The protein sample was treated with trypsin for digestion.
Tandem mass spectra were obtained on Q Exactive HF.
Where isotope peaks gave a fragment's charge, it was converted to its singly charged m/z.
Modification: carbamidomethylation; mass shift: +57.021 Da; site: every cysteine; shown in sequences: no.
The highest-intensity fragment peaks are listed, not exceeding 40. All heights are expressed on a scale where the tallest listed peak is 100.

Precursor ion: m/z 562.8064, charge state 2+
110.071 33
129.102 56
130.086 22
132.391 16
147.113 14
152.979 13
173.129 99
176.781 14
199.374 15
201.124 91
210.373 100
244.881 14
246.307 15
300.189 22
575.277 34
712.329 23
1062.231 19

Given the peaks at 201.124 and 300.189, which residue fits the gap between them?
Between the peaks lies a gap of 99.065, matching valine (V), for which the residue mass is 99.068.

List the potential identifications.
TVVLHGGQADK
Confidence: 99%

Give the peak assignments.
mz,ion
110.071,H immonium
129.102,y1-H2O
130.086,y1-NH3
147.113,y1
173.129,a2
201.124,b2
300.189,b3
575.277,y6
712.329,y7

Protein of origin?
Acyl-CoA dehydrogenase (H16_A1068, Q0KCR2), residues 147 to 157.

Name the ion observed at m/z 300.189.
m/z 300.189 is labelled b3, which refers to the first 3 residues (TVV), charge 1+.